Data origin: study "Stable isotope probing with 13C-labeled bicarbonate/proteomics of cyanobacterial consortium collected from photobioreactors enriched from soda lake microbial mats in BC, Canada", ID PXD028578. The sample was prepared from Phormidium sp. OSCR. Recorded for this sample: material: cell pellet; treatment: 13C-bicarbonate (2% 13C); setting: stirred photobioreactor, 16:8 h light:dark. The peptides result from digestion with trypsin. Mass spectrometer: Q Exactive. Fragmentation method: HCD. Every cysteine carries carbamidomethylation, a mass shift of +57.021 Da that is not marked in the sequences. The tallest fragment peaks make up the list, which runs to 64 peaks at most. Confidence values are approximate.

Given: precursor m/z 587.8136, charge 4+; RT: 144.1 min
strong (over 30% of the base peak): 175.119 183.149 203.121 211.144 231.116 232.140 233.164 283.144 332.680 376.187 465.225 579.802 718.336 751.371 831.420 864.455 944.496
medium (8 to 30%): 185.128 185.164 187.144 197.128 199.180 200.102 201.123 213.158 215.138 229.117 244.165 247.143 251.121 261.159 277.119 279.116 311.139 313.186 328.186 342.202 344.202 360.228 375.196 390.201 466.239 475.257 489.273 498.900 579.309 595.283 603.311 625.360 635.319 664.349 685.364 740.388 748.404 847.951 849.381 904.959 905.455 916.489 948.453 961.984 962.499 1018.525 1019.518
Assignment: IAQLNDTIDDVREQLHVVNR [highly likely]
PTMs: none
Theoretical neutral mass: 2347.2244 Da
Intensity explained: 10%
Cleavages seen: 7 of 19
Measured neutral mass: 2347.225 Da
Stretches of unproven order: I1-A2, D6-I8, V11-N19
Annotation: 175.119 y1, 625.360 y10++, 740.388 y12++, 905.455 y15++ 13C, 961.984 y16++, 185.128 b2, 1018.525 y17++, 904.959 y15++, 313.186 b3